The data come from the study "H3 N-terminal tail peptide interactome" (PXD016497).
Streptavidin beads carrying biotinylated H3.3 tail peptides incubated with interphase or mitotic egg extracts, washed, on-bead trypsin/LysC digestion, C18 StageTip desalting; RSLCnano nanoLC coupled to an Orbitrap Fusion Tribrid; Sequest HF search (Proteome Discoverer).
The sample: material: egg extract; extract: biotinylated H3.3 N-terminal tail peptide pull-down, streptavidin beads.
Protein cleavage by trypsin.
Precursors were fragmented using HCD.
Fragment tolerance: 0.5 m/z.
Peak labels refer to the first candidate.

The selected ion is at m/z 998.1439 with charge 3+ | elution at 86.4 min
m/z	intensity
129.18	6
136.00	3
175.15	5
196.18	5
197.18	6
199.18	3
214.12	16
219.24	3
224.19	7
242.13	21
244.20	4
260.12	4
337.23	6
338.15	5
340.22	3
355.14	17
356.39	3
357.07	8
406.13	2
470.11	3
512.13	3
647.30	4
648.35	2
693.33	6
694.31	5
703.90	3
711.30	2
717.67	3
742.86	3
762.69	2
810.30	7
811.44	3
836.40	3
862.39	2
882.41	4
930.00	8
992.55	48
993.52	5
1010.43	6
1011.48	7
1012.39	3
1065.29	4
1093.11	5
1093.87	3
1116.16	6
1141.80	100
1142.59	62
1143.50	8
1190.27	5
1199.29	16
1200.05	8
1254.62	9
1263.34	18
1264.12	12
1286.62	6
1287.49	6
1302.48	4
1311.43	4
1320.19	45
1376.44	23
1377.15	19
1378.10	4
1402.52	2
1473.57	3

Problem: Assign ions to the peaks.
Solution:
| m/z | ion |
|---|---|
| 1141.80 | y18++ |
| 1376.44 | y22++ |
| 242.13 | b2 |
| 1263.34 | y20++ |
| 355.14 | b3 |
| 1199.29 | y19++ |
| 214.12 | a2 |
| 930.00 | y15++ |
| 1011.48 | y16++ |
| 810.30 | y6 |
| 337.23 | b3-H2O |
| 693.33 | b6-H2O |
| 1286.62 | y10 |
| 1010.43 | y8 |
| 1093.11 | y17++ |
| 196.18 | y3++ |
| 175.15 | y1 |
| 647.30 | y5 |
| 260.12 | y4++ |
| 136.00 | imm. Y |
| 811.44 | y6 M+1 |
| 711.30 | b6 |

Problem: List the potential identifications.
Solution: QLIIQDPYYGRDEDFETVYQQCIR
Conf.: firm
Competing matches: none found

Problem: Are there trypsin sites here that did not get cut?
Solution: Yes, 1: after R11.